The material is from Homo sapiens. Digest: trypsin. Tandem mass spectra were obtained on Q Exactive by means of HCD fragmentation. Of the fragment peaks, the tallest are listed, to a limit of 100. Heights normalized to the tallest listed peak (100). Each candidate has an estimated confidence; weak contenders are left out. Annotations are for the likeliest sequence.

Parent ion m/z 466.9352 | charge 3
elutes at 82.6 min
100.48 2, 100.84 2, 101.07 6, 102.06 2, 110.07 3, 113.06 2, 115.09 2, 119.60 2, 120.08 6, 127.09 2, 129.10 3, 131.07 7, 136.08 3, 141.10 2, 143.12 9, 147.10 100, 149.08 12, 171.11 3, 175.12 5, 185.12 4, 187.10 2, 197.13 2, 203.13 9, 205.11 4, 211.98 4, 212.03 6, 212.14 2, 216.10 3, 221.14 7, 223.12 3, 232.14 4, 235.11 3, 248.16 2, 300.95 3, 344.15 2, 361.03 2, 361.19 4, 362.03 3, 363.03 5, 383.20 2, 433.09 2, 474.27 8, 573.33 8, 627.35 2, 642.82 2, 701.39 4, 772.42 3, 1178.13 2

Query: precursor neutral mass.
Mass (neutral) 1397.784 Da, computed as (m/z − 1.00728) × 3.

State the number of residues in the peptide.
It has 13 residues.

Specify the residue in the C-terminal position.
R, that is, arginine.

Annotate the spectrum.
175.12 y1 +R | 232.14 y2 +G | 361.19 y3 +E | 474.27 y4 +L | 573.33 y5 +V | 701.39 y6 +Q | 772.42 y7 +A | 171.11 b2 +GL | 627.35 b6 | 344.15 y3-NH3 | 143.12 a2 | 101.07 imm. Q | 102.06 imm. E

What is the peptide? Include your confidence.
* GLQSQIAQVLEGR (confidence 99%)

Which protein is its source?
Nestin (NES, P48681), residues 273 to 285.

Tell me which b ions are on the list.
b2 and b6.

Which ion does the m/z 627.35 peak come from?
The ion observed at m/z 627.35 is b6. It represents the first 6 residues (GLQSQI), charge 1+.

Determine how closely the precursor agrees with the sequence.
Taking 466.9282 as the calculated m/z, the error equals +15.1 ppm.